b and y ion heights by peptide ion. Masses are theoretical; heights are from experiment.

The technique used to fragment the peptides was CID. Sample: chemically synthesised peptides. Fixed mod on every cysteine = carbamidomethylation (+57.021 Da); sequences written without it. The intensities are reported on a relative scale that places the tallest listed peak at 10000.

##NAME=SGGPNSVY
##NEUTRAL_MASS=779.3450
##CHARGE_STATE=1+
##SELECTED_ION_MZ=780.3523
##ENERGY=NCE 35
peak & m/z & Height & Ion \\
1 & 599.278 & 10000 & b7 \\
2 & 636.299 & 1333 & y6 \\
3 & 500.210 & 1200 & b6 \\
4 & 579.277 & 1200 & y5 \\
5 & 413.178 & 1067 & b5 \\
6 & 482.225 & 933 & y4 \\
7 & 299.135 & 133 & b4 \\
8 & 368.182 & 133 & y3 \\
//

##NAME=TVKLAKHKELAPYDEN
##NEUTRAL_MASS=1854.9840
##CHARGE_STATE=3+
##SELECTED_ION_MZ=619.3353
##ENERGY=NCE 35
peak & m/z & Height & Ion \\
1 & 862.473 & 10000 & b15(2+) \\
2 & 574.861 & 6099 & b10(2+) \\
3 & 797.951 & 5698 & b14(2+) \\
4 & 610.380 & 2600 & b11(2+) \\
5 & 828.441 & 2200 & y14(2+) \\
6 & 740.438 & 2100 & b13(2+) \\
7 & 637.246 & 1300 & y5 \\
8 & 608.286 & 500 & y10(2+) \\
9 & 764.394 & 500 & y13(2+) \\
10 & 821.368 & 500 & y7 \\
11 & 518.319 & 400 & b9(2+) \\
12 & 658.906 & 400 & b12(2+) \\
13 & 708.284 & 400 & y6 \\
14 & 262.103 & 300 & y2 \\
15 & 641.434 & 300 & b6 \\
16 & 201.123 & 200 & b2 \\
17 & 377.130 & 200 & y3 \\
18 & 442.302 & 200 & b4 \\
19 & 453.798 & 200 & b8(2+) \\
20 & 513.340 & 200 & b5 \\
21 & 540.194 & 200 & y4 \\
22 & 389.750 & 100 & b7(2+) \\
//

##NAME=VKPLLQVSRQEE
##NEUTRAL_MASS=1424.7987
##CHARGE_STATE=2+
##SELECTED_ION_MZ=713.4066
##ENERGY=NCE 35
peak & m/z & Height & Ion \\
1 & 1198.643 & 10000 & y10 \\
2 & 599.825 & 9902 & y10(2+) \\
3 & 639.880 & 6299 & b11(2+) \\
4 & 875.422 & 2700 & y7 \\
5 & 648.295 & 2500 & y5 \\
6 & 988.506 & 2000 & y8 \\
7 & 747.363 & 1600 & y6 \\
8 & 663.872 & 1400 & y11(2+) \\
9 & 1021.652 & 1200 & b9 \\
10 & 561.263 & 900 & y4 \\
11 & 778.519 & 900 & b7 \\
12 & 551.392 & 800 & b5 \\
13 & 575.359 & 700 & b10(2+) \\
14 & 228.171 & 600 & b2 \\
15 & 679.450 & 500 & b6 \\
16 & 865.551 & 500 & b8 \\
17 & 1149.710 & 500 & b10 \\
18 & 1101.590 & 400 & y9 \\
19 & 405.162 & 300 & y3 \\
20 & 277.103 & 100 & y2 \\
21 & 438.307 & 100 & b4 \\
22 & 511.329 & 100 & b9(2+) \\
//

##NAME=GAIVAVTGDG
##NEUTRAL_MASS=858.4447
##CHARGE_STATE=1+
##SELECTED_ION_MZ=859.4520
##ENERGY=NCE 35
peak & m/z & Height & Ion \\
1 & 784.420 & 10000 & b9 \\
2 & 511.324 & 6201 & b6 \\
3 & 612.372 & 5498 & b7 \\
4 & 669.393 & 3301 & b8 \\
5 & 412.255 & 2000 & b5 \\
6 & 519.241 & 1400 & y6 \\
7 & 618.309 & 900 & y7 \\
8 & 448.204 & 700 & y5 \\
9 & 341.218 & 300 & b4 \\
10 & 349.135 & 300 & y4 \\
11 & 731.393 & 300 & y8 \\
//

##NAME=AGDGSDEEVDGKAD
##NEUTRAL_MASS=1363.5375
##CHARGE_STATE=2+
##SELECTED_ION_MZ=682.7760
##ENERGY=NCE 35
peak & m/z & Height & Ion \\
1 & 616.257 & 10000 & b13(2+) \\
2 & 505.225 & 9902 & y5 \\
3 & 604.294 & 8901 & y6 \\
4 & 975.354 & 7700 & b10 \\
5 & 860.327 & 7500 & b9 \\
6 & 390.198 & 6001 & y4 \\
7 & 1160.470 & 6001 & b12 \\
8 & 977.406 & 4199 & y9 \\
9 & 761.258 & 3799 & b8 \\
10 & 733.336 & 3501 & y7 \\
11 & 862.379 & 3501 & y8 \\
12 & 618.747 & 3401 & y12(2+) \\
13 & 1121.459 & 3000 & y11 \\
14 & 647.258 & 2600 & y13(2+) \\
15 & 632.216 & 2300 & b7 \\
16 & 1032.375 & 2300 & b11 \\
17 & 1064.438 & 1899 & y10 \\
18 & 503.173 & 1500 & b6 \\
19 & 301.114 & 1300 & b4 \\
20 & 333.177 & 1000 & y3 \\
21 & 561.233 & 1000 & y11(2+) \\
22 & 580.739 & 1000 & b12(2+) \\
23 & 205.082 & 600 & y2 \\
24 & 244.093 & 600 & b3 \\
25 & 388.146 & 600 & b5 \\
26 & 489.207 & 400 & y9(2+) \\
27 & 1236.486 & 300 & y12 \\
28 & 431.693 & 200 & y8(2+) \\
29 & 532.723 & 200 & y10(2+) \\
30 & 1231.507 & 100 & b13 \\
//

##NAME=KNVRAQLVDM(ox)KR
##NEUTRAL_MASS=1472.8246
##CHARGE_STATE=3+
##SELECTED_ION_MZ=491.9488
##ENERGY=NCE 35
peak & m/z & Height & Ion \\
1 & 673.372 & 10000 & y11(2+) \\
2 & 664.345 & 1100 & y5 \\
3 & 565.276 & 900 & y4 \\
4 & 616.351 & 800 & y10(2+) \\
5 & 450.249 & 600 & y3 \\
6 & 650.364 & 600 & b11(2+) \\
7 & 455.285 & 400 & b8(2+) \\
8 & 512.799 & 400 & b9(2+) \\
9 & 566.816 & 400 & y9(2+) \\
10 & 175.119 & 300 & y1 \\
11 & 225.628 & 300 & y3(2+) \\
12 & 405.751 & 300 & b7(2+) \\
13 & 332.676 & 200 & y5(2+) \\
14 & 453.247 & 200 & y7(2+) \\
15 & 777.429 & 200 & y6 \\
16 & 569.352 & 100 & b5 \\
//

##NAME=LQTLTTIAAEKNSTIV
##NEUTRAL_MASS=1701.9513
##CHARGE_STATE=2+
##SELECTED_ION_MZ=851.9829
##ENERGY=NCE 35
peak & m/z & Height & Ion \\
1 & 793.443 & 10000 & b15(2+) \\
2 & 932.505 & 6860 & y9 \\
3 & 736.901 & 4119 & b14(2+) \\
4 & 790.430 & 2744 & y7 \\
5 & 661.388 & 2549 & y6 \\
6 & 771.461 & 2354 & b7 \\
7 & 1472.796 & 2354 & b14 \\
8 & 861.468 & 2157 & y8 \\
9 & 1045.589 & 1372 & y10 \\
10 & 1042.578 & 1177 & b10 \\
11 & 1146.636 & 1177 & y11 \\
12 & 1371.748 & 1177 & b13 \\
13 & 1247.684 & 980 & y12 \\
14 & 1170.673 & 784 & b11 \\
15 & 1284.716 & 784 & b12 \\
16 & 1461.816 & 784 & y14 \\
17 & 642.862 & 588 & b12(2+) \\
18 & 658.377 & 588 & b6 \\
19 & 686.378 & 588 & b13(2+) \\
20 & 913.535 & 588 & b9 \\
21 & 343.198 & 392 & b3 \\
22 & 456.282 & 392 & b4 \\
23 & 557.329 & 392 & b5 \\
24 & 680.888 & 392 & y13(2+) \\
25 & 842.498 & 392 & b8 \\
26 & 1360.768 & 392 & y13 \\
27 & 795.441 & 196 & y15(2+) \\
//

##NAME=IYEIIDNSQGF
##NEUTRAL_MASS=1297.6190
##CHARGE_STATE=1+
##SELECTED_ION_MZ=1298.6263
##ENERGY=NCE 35
peak & m/z & Height & Ion \\
1 & 1133.547 & 10000 & b10 \\
2 & 1076.526 & 9702 & b9 \\
3 & 780.352 & 7202 & y7 \\
4 & 948.467 & 6001 & b8 \\
5 & 861.435 & 5698 & b7 \\
6 & 667.268 & 5000 & y6 \\
7 & 519.281 & 4600 & b4 \\
8 & 632.365 & 4500 & b5 \\
9 & 893.436 & 4199 & y8 \\
10 & 747.392 & 3601 & b6 \\
11 & 1022.479 & 3000 & y9 \\
12 & 406.197 & 2100 & b3 \\
13 & 552.241 & 800 & y5 \\
14 & 438.198 & 500 & y4 \\
15 & 1185.542 & 500 & y10 \\
//

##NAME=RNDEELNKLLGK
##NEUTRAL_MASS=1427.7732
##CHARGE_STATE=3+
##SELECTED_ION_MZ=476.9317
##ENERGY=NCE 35
peak & m/z & Height & Ion \\
1 & 644.263 & 10000 & b5 \\
2 & 386.178 & 5298 & b3 \\
3 & 393.266 & 4900 & y7(2+) \\
4 & 515.221 & 4500 & b4 \\
5 & 672.440 & 4500 & y6 \\
6 & 457.787 & 3999 & y8(2+) \\
7 & 430.302 & 3899 & y4 \\
8 & 757.348 & 3101 & b6 \\
9 & 556.788 & 2900 & b9(2+) \\
10 & 204.134 & 2000 & y2 \\
11 & 558.397 & 2000 & y5 \\
12 & 522.308 & 1899 & y9(2+) \\
13 & 613.330 & 1700 & b10(2+) \\
14 & 871.390 & 1700 & b7 \\
15 & 317.218 & 1600 & y3 \\
16 & 336.724 & 1200 & y6(2+) \\
17 & 641.841 & 1200 & b11(2+) \\
18 & 785.524 & 1100 & y7 \\
19 & 271.151 & 600 & b2 \\
20 & 999.485 & 600 & b8 \\
21 & 579.822 & 400 & y10(2+) \\
22 & 147.113 & 300 & y1 \\
23 & 258.114 & 300 & b4(2+) \\
24 & 436.199 & 300 & b7(2+) \\
25 & 500.246 & 300 & b8(2+) \\
26 & 636.843 & 300 & y11(2+) \\
27 & 279.702 & 200 & y5(2+) \\
28 & 322.635 & 200 & b5(2+) \\
29 & 215.655 & 100 & y4(2+) \\
30 & 379.177 & 100 & b6(2+) \\
31 & 914.567 & 100 & y8 \\
//

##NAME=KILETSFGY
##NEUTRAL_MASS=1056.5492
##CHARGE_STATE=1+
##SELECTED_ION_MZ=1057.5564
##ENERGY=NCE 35
peak & m/z & Height & Ion \\
1 & 876.483 & 10000 & b8 \\
2 & 819.461 & 6099 & b7 \\
3 & 672.393 & 1400 & b6 \\
4 & 585.361 & 1100 & b5 \\
5 & 484.313 & 900 & b4 \\
6 & 816.377 & 700 & y7 \\
7 & 574.251 & 400 & y5 \\
8 & 703.293 & 400 & y6 \\
9 & 386.171 & 300 & y3 \\
10 & 929.461 & 300 & y8 \\
11 & 355.270 & 200 & b3 \\
12 & 473.203 & 200 & y4 \\
//

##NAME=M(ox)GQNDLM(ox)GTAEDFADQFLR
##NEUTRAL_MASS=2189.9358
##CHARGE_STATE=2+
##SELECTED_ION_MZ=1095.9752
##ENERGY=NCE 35
peak & m/z & Height & Ion \\
1 & 1369.638 & 10000 & y12 \\
2 & 1211.569 & 7412 & y10 \\
3 & 1011.489 & 6206 & y8 \\
4 & 1140.532 & 5347 & y9 \\
5 & 896.462 & 5171 & y7 \\
6 & 749.394 & 4656 & y6 \\
7 & 1516.674 & 4656 & y13 \\
8 & 563.330 & 4312 & y4 \\
9 & 678.357 & 4138 & y5 \\
10 & 1629.758 & 3276 & y14 \\
11 & 1295.488 & 1897 & b12 \\
12 & 1312.617 & 1724 & y11 \\
13 & 435.271 & 1552 & y3 \\
14 & 1628.620 & 1552 & b15 \\
15 & 758.840 & 1207 & y13(2+) \\
16 & 822.312 & 1207 & b7 \\
17 & 993.947 & 1207 & y17(2+) \\
18 & 1180.461 & 1207 & b11 \\
19 & 1513.593 & 1207 & b14 \\
20 & 562.193 & 1035 & b5 \\
21 & 1051.418 & 1035 & b10 \\
22 & 1744.785 & 1035 & y15 \\
23 & 675.277 & 862 & b6 \\
24 & 980.381 & 862 & b9 \\
25 & 1442.556 & 862 & b13 \\
26 & 1858.828 & 862 & y16 \\
27 & 815.383 & 517 & y14(2+) \\
28 & 879.333 & 517 & b8 \\
29 & 447.166 & 345 & b4 \\
30 & 929.917 & 345 & y16(2+) \\
31 & 1756.679 & 345 & b16 \\
32 & 1903.747 & 345 & b17 \\
33 & 333.123 & 172 & b3 \\
//

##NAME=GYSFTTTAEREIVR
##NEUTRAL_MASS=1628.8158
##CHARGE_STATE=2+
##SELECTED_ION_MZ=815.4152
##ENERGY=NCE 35
peak & m/z & Height & Ion \\
1 & 1455.711 & 10000 & b13 \\
2 & 672.415 & 7334 & y5 \\
3 & 1243.559 & 6167 & b11 \\
4 & 387.271 & 4666 & y3 \\
5 & 516.314 & 4500 & y4 \\
6 & 1356.643 & 3333 & b12 \\
7 & 1114.516 & 2500 & b10 \\
8 & 537.799 & 2333 & y9(2+) \\
9 & 705.373 & 2333 & y12(2+) \\
10 & 661.857 & 2167 & y11(2+) \\
11 & 588.323 & 1500 & y10(2+) \\
12 & 308.124 & 1333 & b3 \\
13 & 622.283 & 1166 & b11(2+) \\
14 & 436.751 & 1000 & y7(2+) \\
15 & 487.275 & 1000 & y8(2+) \\
16 & 872.495 & 1000 & y7 \\
17 & 973.543 & 1000 & y8 \\
18 & 1074.590 & 1000 & y9 \\
19 & 274.187 & 833 & y2 \\
20 & 556.240 & 833 & b5 \\
21 & 786.904 & 667 & y13(2+) \\
22 & 801.458 & 667 & y6 \\
23 & 958.415 & 667 & b9 \\
24 & 1175.638 & 667 & y10 \\
25 & 557.762 & 500 & b10(2+) \\
26 & 657.288 & 500 & b6 \\
27 & 678.825 & 500 & b12(2+) \\
28 & 758.336 & 500 & b7 \\
29 & 455.193 & 333 & b4 \\
30 & 1409.738 & 333 & y12 \\
31 & 1322.706 & 167 & y11 \\
//